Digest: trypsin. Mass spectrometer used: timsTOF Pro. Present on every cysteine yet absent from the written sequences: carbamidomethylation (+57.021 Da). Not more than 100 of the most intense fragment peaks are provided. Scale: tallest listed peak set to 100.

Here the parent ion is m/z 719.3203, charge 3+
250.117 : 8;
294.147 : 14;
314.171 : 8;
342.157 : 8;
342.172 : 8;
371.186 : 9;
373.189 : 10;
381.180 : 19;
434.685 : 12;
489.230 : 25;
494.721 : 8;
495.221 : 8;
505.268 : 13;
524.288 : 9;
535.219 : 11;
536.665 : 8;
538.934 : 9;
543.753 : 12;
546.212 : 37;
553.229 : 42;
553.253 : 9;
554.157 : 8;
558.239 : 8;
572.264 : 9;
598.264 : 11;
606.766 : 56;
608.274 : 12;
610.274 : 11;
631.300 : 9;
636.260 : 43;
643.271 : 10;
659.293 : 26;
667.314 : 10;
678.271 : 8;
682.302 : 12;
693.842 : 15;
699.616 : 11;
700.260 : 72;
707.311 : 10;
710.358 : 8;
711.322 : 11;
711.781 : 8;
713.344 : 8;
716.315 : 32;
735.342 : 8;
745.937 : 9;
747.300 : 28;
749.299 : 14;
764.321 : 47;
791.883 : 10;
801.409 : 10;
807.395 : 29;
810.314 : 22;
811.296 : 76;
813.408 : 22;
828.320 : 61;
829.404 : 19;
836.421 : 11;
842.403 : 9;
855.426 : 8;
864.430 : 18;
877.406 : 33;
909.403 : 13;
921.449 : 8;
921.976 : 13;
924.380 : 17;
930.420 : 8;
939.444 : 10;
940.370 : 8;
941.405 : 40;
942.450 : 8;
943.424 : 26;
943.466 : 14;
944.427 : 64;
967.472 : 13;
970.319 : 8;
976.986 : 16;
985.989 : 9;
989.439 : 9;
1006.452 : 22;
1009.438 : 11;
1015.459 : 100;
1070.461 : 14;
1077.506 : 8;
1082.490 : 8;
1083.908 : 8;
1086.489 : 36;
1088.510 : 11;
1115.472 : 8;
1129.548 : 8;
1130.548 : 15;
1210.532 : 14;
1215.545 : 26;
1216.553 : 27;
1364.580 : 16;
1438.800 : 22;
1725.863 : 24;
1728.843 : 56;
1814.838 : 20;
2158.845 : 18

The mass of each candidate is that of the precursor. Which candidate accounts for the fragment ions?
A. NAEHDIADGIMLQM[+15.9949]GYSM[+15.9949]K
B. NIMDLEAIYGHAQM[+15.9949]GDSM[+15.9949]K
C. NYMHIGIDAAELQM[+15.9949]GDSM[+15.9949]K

It's C: NYMHIGIDAAELQM[+15.9949]GDSM[+15.9949]K. Matched b and y ion counts: 4 for A, 6 for B and 18 for C.

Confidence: firm
Ions assigned:
294.147,y2
381.180,y3
553.229,y5
700.260,y6
828.320,y7
941.405,y8
1070.461,y9
606.766,y11++
546.212,b4
659.293,b5
716.315,b6
829.404,b7
944.427,b8
1015.459,b9
1086.489,b10
543.753,b10++
1215.545,b11
608.274,b11++
489.230,y5-CH4SO
535.219,y5-H2O
636.260,y6-CH4SO
764.321,y7-CH4SO
810.314,y7-H2O
811.296,y7-NH3
877.406,y8-CH4SO
924.380,y8-NH3
1006.452,y9-CH4SO
1814.838,y17-CH4SO
250.117,a2
631.300,a5
801.409,a7
314.171,internal AEL
1216.553,b11 iso1